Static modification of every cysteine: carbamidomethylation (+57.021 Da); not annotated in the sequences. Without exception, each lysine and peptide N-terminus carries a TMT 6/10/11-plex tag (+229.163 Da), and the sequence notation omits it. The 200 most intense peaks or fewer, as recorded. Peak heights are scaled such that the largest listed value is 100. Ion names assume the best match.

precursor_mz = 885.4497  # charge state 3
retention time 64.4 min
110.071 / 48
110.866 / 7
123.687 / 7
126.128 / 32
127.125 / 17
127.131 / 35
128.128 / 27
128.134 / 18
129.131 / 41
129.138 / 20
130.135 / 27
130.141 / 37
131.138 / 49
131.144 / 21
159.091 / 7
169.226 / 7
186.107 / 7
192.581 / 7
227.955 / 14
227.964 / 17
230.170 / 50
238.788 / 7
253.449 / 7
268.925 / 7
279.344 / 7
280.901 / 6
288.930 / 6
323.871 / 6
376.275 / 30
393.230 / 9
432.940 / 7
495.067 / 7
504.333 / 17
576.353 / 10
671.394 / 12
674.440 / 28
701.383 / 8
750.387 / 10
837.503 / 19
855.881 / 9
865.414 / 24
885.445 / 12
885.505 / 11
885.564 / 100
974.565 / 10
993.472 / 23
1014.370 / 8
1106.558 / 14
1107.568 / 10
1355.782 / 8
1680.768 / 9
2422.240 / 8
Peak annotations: y1 376.275, y2 504.333, y4 674.440, y5 837.503, y6 974.565, b4 750.387, b5 865.414, b6 993.472, b7 1106.558, b13 1680.768, precursor+++ 885.445, imm. H 110.071, whole tag 230.170, reporter 126.128, reporter 127.125, reporter 127.131, reporter 128.128, reporter 128.134, reporter 129.131, reporter 129.138, reporter 130.135, reporter 130.141, reporter 131.138, reporter 131.144, b7 M+1 1107.568
Best match: EEYVDQLTSEEGAHYAVQK (confidence 99%)
Modifications: only the fixed ones | Backbone bonds with an ion: 9 of 18 | Source protein: GH28815p (CG18238, Q6NL44) | Location: 448-466 | Taxon: Drosophila melanogaster | Residues the ladder does not order: E1-V4, T8-A13, A16-V17

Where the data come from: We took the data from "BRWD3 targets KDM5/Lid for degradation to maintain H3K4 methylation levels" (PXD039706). Sample origin: Drosophila melanogaster. The sample: material: embryos; time: 18-24 h after egg laying; extract: anti-HA immunoprecipitation; mixed conditions: BRWD3-HA IP and Oregon-R control IP, 3 replicates each. Enzymatic digestion was performed using trypsin. Instrument: Orbitrap Fusion (fragmentation by HCD).